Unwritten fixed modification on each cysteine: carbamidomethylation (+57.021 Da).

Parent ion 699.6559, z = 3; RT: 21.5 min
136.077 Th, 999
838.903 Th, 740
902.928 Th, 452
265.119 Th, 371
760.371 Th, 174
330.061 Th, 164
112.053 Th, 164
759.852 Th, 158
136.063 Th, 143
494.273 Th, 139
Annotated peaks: 136.077 is imm(Y), 838.903 is y15 2+, 902.928 is y16 2+, 265.119 is a2, 759.852 is y13 2+, 494.273 is y9 2+
ID: YEQGTGCWQGPNRSTTVR (0.60)
Measured neutral mass: 2095.946 Da

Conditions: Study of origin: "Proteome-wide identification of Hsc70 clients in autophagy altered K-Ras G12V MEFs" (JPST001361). The sample originates from Mus musculus. Sample details: strain: mouse embryonic fibroblasts, K-Ras G12V; material: cells; extract: Hsc70 co-immunoprecipitation. For digestion, trypsin was used. Spectra were acquired on Q Exactive.